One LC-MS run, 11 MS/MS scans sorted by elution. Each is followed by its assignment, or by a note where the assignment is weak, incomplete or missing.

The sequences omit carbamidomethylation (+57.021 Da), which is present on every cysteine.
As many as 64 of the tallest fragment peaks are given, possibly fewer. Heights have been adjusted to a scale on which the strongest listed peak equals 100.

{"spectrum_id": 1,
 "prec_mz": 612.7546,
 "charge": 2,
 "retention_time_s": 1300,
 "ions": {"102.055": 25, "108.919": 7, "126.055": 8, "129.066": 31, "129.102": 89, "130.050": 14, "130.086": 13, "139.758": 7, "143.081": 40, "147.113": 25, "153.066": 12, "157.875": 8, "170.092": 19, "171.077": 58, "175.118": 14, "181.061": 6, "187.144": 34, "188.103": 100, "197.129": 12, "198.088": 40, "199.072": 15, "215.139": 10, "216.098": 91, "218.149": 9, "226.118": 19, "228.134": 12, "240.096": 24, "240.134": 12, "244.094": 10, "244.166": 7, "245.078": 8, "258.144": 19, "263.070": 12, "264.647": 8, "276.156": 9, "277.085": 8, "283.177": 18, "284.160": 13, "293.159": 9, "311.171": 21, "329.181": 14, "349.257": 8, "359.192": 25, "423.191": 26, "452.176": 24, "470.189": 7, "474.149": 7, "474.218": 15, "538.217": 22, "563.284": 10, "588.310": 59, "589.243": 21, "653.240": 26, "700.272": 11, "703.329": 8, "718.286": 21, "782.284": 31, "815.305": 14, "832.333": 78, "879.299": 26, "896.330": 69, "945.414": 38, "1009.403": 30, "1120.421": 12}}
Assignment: NTLNEDDM[Oxidation]EK
Estimated confidence: 99%
Monoisotopic mass: 1223.4976 Da
Labelled peaks:
- 188.10: a2
- 216.10: b2
- 129.10: y1-H2O
- 832.33: y7-CH4SO
- 896.33: y7
- 198.09: b2-H2O
- 945.41: y8-CH4SO
- 782.28: y6
- 1009.40: y8
- 879.30: y7-NH3
- 423.19: y3
- 653.24: y5
- 102.06: imm. E
- 359.19: y3-CH4SO
- 147.11: y1
- 538.22: y4
- 311.17: b3-H2O
- 718.29: y6-CH4SO
- 589.24: y5-CH4SO
- 258.14: y2-H2O
- 199.07: b2-NH3
- 474.22: y4-CH4SO
- 329.18: b3
- 130.09: y1-NH3
- 276.16: y2
- 474.15: int NEDD

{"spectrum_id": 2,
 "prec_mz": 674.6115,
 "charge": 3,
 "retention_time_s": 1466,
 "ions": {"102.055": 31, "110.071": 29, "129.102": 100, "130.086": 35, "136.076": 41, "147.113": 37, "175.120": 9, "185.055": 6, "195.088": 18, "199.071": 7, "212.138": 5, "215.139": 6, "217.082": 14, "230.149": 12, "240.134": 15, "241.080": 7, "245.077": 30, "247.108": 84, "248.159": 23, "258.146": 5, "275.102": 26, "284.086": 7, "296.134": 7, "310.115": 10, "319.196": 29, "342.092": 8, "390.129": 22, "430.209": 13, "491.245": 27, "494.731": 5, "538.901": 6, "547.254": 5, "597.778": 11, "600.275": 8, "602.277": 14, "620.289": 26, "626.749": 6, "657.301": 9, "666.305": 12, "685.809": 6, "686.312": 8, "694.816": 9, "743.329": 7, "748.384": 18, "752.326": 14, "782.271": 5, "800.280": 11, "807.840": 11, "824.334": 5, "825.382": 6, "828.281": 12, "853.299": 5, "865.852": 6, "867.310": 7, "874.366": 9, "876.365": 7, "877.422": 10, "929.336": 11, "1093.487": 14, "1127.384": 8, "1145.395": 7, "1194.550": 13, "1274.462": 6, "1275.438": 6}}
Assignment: [Gln->pyro-Glu]-QYDEDGHTSEEKEGDATK
Estimated confidence: 99%
Monoisotopic mass: 2020.8134 Da
Labelled peaks:
- 129.10: y1-H2O
- 247.11: a2
- 136.08: imm. Y
- 147.11: y1
- 130.09: y1-NH3
- 102.06: imm. E
- 245.08: int DE
- 319.20: y3
- 110.07: imm. H
- 491.25: y5
- 620.29: y6
- 275.10: b2
- 248.16: y2
- 390.13: b3
- 195.09: int GH
- 748.38: y7
- 240.13: int EK-H2O
- 1093.49: y10
- 752.33: y14++
- 602.28: y6-H2O
- 217.08: int SE
- 1194.55: y11
- 430.21: y8-H2O++
- 666.31: y12++
- 828.28: b7
- 230.15: y2-H2O
- 800.28: a7
- 597.78: y11++
- 807.84: y15-H2O++
- 929.34: b8
- 310.12: int DGH
- 877.42: y8
- 694.82: y13++
- 874.37: y16++
- 657.30: y12-H2O++
- 686.31: y13-NH3++
- 1127.38: b10-H2O
- 199.07: int SE-H2O
- 1145.40: b10
- 743.33: y14-H2O++
- 296.13: int GHT
- 865.85: y16-NH3++
- 685.81: y13-H2O++
- 1274.46: b11
- 494.73: y9-H2O++
- 258.15: int EK
- 547.25: y10++

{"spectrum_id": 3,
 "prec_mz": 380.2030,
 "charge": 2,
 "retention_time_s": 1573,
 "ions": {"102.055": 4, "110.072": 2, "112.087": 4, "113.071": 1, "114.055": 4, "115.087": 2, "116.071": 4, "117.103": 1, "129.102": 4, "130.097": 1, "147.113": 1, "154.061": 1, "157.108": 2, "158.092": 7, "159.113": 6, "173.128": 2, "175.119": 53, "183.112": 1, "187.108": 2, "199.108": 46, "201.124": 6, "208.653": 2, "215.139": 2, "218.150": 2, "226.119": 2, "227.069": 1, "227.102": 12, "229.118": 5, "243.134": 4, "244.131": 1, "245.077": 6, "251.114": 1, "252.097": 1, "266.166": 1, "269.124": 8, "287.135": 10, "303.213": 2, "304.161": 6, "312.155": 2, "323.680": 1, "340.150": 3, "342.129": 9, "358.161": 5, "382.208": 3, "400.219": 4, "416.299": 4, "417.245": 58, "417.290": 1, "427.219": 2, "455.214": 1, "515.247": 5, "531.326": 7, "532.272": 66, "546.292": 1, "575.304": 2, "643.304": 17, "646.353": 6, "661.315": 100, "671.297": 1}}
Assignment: [Acetyl]-ATDAAIR
Estimated confidence: 35%
Could also be: something unlisted, 65%
Labelled peaks:
- 175.12: y1
- 158.09: y1-NH3
- 646.35: y6
- 114.06: b1
- 112.09: imm. R-NH3
- 187.11: a2
- 157.11: y1-H2O
- 323.68: y6++

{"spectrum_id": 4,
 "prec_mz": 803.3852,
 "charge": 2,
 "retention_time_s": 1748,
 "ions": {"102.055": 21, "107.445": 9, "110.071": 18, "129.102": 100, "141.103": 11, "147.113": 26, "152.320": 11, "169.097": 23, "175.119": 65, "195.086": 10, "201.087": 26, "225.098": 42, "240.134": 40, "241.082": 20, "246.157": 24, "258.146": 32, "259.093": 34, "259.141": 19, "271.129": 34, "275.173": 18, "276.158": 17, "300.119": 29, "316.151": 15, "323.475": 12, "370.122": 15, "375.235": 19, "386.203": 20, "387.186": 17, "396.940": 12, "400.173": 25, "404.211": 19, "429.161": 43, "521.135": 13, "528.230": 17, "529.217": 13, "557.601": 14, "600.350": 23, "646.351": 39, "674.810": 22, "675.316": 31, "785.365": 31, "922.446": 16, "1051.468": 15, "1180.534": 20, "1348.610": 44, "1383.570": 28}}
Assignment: KEPAEESTTEESLR
Estimated confidence: 90%
Monoisotopic mass: 1604.7530 Da
Labelled peaks:
- 175.12: y1
- 1348.61: y12
- 240.13: b2-H2O
- 258.15: b2
- 675.32: y12++ 13C
- 674.81: y12++
- 102.06: imm. E
- 1180.53: y10
- 375.24: y3
- 922.45: y8

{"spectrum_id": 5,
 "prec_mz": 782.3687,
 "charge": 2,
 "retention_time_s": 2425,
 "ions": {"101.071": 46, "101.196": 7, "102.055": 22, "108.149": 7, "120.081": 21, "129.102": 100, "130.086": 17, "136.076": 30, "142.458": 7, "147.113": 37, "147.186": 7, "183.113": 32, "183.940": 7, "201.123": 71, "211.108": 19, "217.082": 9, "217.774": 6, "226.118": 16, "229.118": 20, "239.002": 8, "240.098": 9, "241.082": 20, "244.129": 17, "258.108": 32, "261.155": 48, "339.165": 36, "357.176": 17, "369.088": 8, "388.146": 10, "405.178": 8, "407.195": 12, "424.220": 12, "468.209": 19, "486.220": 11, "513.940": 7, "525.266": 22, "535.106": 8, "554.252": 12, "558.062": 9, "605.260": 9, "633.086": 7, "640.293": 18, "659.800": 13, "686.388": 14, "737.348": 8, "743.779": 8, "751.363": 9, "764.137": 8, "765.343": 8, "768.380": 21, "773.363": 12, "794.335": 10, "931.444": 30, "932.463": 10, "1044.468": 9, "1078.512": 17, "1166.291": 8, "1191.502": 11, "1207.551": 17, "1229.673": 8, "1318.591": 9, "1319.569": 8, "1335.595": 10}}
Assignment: EVQEFYKDTYNK
Estimated confidence: 99%
Monoisotopic mass: 1562.7253 Da
Labelled peaks:
- 129.10: y1-H2O
- 201.12: a2
- 261.16: y2
- 101.07: imm. Q
- 147.11: y1
- 339.17: b3-H2O
- 258.11: int QE
- 136.08: imm. Y
- 931.44: y7
- 525.27: y4
- 102.06: a1
- 120.08: imm. F
- 768.38: y6
- 229.12: b2
- 211.11: b2-H2O
- 468.21: b4-H2O
- 640.29: y5
- 130.09: y1-NH3
- 1078.51: y8
- 1207.55: y9
- 357.18: b3
- 244.13: y2-NH3
- 659.80: y10-NH3++
- 773.36: p-H2O++
- 407.20: y3-NH3
- 424.22: y3
- 486.22: b4
- 1318.59: y10-NH3
- 240.10: int QE-H2O
- 217.08: int DT
- 751.36: y6-NH3
- 405.18: int QEF

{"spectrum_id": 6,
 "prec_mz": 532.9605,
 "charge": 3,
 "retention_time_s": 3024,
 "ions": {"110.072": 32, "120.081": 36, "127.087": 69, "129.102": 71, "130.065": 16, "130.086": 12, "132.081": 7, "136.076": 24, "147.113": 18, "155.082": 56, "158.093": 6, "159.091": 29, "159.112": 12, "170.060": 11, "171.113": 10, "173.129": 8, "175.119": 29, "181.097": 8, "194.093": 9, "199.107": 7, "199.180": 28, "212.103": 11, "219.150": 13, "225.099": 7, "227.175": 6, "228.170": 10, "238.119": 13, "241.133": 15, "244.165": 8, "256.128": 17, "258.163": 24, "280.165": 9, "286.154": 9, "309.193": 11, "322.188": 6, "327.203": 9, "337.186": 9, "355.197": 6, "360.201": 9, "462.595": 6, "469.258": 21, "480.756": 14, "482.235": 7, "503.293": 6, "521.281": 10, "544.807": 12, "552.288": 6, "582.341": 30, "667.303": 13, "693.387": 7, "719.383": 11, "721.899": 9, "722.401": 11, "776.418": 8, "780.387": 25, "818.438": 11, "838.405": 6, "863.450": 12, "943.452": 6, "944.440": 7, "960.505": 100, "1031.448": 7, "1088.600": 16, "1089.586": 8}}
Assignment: GPGPTVKPSGHLFFR
Estimated confidence: 99%
Monoisotopic mass: 1595.8572 Da
Labelled peaks:
- 960.51: y8
- 127.09: a2
- 155.08: b2
- 120.08: imm. F
- 110.07: imm. H
- 582.34: y4
- 175.12: y1
- 469.26: y3
- 256.13: int GPT
- 1088.60: y9
- 480.76: y8++
- 238.12: int GPT-H2O
- 863.45: y7
- 544.81: y9++
- 722.40: y13++ 13C
- 212.10: b3
- 228.17: int VK
- 171.11: int PT-CO
- 721.90: y13++
- 194.09: b3-H2O
- 360.20: y5++
- 181.10: int PT-H2O
- 776.42: y6
- 199.11: int PT
- 693.39: y12++
- 462.60: y12+++
- 355.20: int GPTV
- 158.09: y1-NH3
- 322.19: y2

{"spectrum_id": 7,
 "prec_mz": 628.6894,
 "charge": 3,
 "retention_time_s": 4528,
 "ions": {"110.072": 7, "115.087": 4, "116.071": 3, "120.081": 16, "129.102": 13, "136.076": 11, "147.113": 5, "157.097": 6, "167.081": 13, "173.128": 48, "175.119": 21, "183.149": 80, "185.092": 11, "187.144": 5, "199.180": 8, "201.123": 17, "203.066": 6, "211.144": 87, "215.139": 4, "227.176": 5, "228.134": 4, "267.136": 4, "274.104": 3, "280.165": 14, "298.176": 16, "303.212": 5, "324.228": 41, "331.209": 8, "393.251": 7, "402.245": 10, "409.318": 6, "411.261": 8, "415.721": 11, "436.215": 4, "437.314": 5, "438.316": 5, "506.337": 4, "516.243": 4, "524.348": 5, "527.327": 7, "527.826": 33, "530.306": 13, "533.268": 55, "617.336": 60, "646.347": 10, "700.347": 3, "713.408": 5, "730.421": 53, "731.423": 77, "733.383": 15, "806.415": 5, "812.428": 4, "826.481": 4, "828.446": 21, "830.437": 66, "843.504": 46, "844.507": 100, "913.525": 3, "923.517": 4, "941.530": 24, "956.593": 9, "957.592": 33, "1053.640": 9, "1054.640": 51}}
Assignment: KLIGSVDDLLPSLPSSSR
Estimated confidence: 90%
Monoisotopic mass: 1883.0364 Da
Labelled peaks:
- 830.44: y8
- 533.27: y5
- 324.23: int LLP
- 941.53: b9
- 828.45: b8
- 175.12: y1
- 733.38: y7
- 415.72: y8++
- 646.35: y6
- 516.24: y5-NH3
- 812.43: y8-H2O
- 267.14: y5++
- 436.22: y4
- 923.52: b9-H2O
Probable co-eluting peptide: SLPLLLSQAGVR [z=2] - b2 201.12, b3 298.18, y3 331.21, y4 402.25, b4 411.26, b5 524.35, y5 530.31, y6 617.34, y7 730.42, y8 843.50, y9 956.59, y10 1053.64

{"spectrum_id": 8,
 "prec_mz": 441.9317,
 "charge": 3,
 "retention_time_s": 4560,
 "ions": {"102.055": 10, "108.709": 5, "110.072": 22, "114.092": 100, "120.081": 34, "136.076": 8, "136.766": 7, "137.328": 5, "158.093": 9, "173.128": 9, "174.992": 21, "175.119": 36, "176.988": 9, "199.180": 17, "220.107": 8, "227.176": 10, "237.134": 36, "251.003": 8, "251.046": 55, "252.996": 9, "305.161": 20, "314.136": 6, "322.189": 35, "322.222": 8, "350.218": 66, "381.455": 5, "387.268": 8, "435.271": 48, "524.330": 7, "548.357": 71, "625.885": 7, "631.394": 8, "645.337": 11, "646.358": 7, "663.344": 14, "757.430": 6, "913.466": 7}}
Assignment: VHIPESILIFR
Estimated confidence: 99%
Monoisotopic mass: 1322.7711 Da
Labelled peaks:
- 548.36: y4
- 350.22: b3
- 435.27: y3
- 237.13: b2
- 175.12: y1
- 322.19: y2
- 120.08: imm. F
- 110.07: imm. H
- 305.16: y2-NH3
- 199.18: int IL-CO
- 663.34: b6
- 645.34: b6-H2O
- 102.06: imm. E
- 227.18: int IL
- 158.09: y1-NH3
- 322.22: a3
- 314.14: int PES

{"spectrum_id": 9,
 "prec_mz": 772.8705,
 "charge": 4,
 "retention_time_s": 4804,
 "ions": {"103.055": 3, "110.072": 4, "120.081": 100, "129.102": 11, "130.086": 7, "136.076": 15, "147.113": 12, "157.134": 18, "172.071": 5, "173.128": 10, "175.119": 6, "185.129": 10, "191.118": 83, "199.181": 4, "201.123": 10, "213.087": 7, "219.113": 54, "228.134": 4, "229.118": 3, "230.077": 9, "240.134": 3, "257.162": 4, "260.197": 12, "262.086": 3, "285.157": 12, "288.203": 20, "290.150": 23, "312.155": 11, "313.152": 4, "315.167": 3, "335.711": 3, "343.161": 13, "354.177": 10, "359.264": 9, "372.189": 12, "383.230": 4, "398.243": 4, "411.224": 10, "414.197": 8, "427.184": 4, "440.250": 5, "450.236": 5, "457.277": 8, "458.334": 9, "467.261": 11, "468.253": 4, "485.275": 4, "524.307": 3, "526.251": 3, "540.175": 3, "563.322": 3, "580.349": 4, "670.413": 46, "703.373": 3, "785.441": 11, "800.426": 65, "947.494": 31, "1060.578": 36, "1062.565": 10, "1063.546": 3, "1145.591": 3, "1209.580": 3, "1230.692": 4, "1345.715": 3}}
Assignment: AFALNDLDDYEKHFTVM[Oxidation]NYDPDVVLK
Estimated confidence: 90%
Monoisotopic mass: 3087.4536 Da
Labelled peaks:
- 120.08: imm. F
- 191.12: a2
- 219.11: b2
- 670.41: y6
- 290.15: b3
- 157.13: int AL-CO
- 136.08: imm. Y
- 343.16: int LND
- 260.20: y2
- 147.11: y1
- 312.16: int PDV
- 785.44: y7
- 129.10: y1-H2O
- 185.13: int AL
- 411.22: int PDVV
- 230.08: int ND
- 458.33: y4
- 359.26: y3
- 414.20: int ALND
- 213.09: int DP
- 130.09: y1-NH3
- 228.13: int LN
- 110.07: imm. H
- 427.18: int DPDV
- 335.71: y6++
- 262.09: int M[Oxidation]N
- 1209.58: y10
- 1145.59: y10-CH4SO
- 229.12: int DL
- 524.31: int PDVVL
- 540.18: int M[Oxidation]NYD
Probable co-eluting peptide: SINGILFPGGSVDLR [z=2] - y1 175.12, b2 201.12, y2 288.20, b3 315.17, b4 372.19, b5 485.28, y7 703.37, y8 800.43, y9 947.49, y10 1060.58, y12 1230.69

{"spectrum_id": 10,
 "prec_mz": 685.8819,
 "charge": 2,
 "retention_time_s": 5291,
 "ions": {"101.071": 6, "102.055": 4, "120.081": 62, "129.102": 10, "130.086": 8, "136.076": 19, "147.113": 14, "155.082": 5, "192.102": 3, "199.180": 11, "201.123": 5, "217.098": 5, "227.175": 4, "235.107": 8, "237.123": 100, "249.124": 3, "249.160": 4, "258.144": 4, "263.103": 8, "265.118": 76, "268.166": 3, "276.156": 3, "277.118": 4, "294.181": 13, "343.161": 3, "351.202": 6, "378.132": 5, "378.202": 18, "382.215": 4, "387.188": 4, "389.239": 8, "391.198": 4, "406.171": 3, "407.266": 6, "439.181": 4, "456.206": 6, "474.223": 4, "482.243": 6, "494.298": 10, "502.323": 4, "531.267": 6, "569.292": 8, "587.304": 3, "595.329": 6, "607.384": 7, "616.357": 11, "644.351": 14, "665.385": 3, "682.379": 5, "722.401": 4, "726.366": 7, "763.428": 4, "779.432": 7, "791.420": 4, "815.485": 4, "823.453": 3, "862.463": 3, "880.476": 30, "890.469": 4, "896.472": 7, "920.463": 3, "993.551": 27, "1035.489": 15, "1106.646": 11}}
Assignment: TYLLGTDLSIFK
Estimated confidence: 99%
Monoisotopic mass: 1369.7493 Da
Labelled peaks:
- 237.12: a2
- 265.12: b2
- 120.08: imm. F
- 880.48: y8
- 136.08: imm. Y
- 378.20: b3
- 147.11: y1
- 294.18: y2
- 1106.65: y10
- 199.18: int LL-CO
- 129.10: y1-H2O
- 494.30: y4
- 130.09: y1-NH3
- 607.38: y5
- 407.27: y3
- 201.12: int LS
- 387.19: int LGTD
- 227.18: int LL
- 722.40: y6
- 823.45: y7
- 862.46: y8-H2O
Probable co-eluting peptide: YRGPGIFEDLQNYILEK [z=3] - y2 276.16, y3 389.24, y4 502.32, b5 531.27, b6 644.35, y5 665.39, y6 779.43, b7 791.42, b8 920.46, b9 1035.49

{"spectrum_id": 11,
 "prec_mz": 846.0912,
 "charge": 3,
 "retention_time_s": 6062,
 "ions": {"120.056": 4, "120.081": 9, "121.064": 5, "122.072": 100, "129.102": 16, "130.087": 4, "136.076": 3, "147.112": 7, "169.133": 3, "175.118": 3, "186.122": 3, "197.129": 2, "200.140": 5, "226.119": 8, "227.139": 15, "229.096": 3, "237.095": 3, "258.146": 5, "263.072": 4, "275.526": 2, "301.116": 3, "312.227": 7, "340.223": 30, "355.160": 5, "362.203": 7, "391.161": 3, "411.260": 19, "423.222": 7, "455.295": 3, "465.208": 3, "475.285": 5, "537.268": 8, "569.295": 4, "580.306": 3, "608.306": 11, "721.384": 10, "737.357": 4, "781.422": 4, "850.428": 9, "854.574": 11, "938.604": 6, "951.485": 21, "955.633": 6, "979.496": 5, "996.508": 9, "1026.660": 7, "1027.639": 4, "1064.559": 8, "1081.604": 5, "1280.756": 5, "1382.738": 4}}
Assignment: KAPQETLNGGITDM[Oxidation]LTELANFEK
Estimated confidence: 90%
Monoisotopic mass: 2535.2527 Da
Labelled peaks:
- 951.49: y8
- 129.10: y1-H2O
- 608.31: y5
- 721.38: y6
- 850.43: y7
- 120.08: imm. F
- 996.51: b10
- 1064.56: y9
- 537.27: y4
- 423.22: y3
- 147.11: y1
- 258.15: y2-H2O
- 200.14: b2
- 355.16: int PQE
- 130.09: y1-NH3
- 569.30: int PQETL
- 391.16: int NFE

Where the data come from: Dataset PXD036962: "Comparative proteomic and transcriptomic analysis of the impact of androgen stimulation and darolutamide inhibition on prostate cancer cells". Species of origin: Homo sapiens. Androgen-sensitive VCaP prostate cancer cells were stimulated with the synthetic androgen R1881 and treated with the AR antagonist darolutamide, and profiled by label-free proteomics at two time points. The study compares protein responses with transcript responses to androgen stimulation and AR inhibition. Proteins were proteolysed with trypsin. MS instrument: Q Exactive Plus | fragmentation: HCD.